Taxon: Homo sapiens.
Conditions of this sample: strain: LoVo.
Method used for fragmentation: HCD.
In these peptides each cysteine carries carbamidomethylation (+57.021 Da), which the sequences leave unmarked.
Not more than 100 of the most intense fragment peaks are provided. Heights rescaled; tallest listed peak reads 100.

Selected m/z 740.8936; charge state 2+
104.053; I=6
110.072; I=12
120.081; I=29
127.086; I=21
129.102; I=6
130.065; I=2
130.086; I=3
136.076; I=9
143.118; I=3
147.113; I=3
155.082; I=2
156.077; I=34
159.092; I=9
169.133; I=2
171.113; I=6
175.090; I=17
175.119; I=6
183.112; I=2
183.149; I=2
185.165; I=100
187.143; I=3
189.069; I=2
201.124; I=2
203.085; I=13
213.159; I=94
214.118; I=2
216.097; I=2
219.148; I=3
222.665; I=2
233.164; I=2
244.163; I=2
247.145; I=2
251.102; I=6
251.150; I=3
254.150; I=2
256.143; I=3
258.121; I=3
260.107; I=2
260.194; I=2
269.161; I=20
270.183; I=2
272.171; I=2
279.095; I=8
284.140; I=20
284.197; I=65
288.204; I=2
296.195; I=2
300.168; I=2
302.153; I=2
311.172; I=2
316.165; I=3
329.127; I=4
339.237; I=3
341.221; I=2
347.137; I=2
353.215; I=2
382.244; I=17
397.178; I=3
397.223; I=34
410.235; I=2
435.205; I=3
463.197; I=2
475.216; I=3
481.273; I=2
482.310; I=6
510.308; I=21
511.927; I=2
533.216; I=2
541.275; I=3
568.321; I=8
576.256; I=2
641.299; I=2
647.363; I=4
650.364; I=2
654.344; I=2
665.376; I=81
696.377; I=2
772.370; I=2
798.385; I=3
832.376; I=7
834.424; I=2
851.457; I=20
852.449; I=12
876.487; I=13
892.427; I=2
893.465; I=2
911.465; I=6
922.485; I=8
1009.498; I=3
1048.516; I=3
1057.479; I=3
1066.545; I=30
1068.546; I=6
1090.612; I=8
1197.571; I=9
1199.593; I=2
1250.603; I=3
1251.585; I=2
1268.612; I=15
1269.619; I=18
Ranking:
#1 LVAMGSAWPWLLH [0.99]
Monoisotopic mass: 1479.7697 Da | Precursor error: +2.0 ppm | Matched intensity: 73% | Cleavages seen: 10 of 12 | Observed mass: 1479.773 Da
Peak assignments: [(185.165, "a2"), (213.159, "b2"), (665.376, "y5"), (284.197, "b3"), (156.077, "y1"), (397.223, "b4-18"), (1066.545, "y9"), (510.308, "internal PWLL"), (284.140, "internal WP"), (269.161, "y2"), (851.457, "y6"), (1269.619, "y11 isotope"), (382.244, "y3"), (175.090, "internal AM-28"), (1268.612, "y11"), (203.085, "internal AM"), (110.072, "immonium H"), (1197.571, "y10"), (159.092, "immonium W"), (568.321, "y4"), (922.485, "y7"), (104.053, "immonium M"), (171.113, "internal VA"), (251.150, "y2-18"), (256.143, "internal WP-28"), (541.275, "b6-18"), (258.121, "internal AW"), (1250.603, "y11-18"), (143.118, "internal VA-28"), (798.385, "b8-18"), (260.107, "internal AMG"), (300.168, "internal WL"), (302.153, "internal VAM"), (347.137, "internal AMGS"), (189.069, "internal MG"), (216.097, "internal GSA")]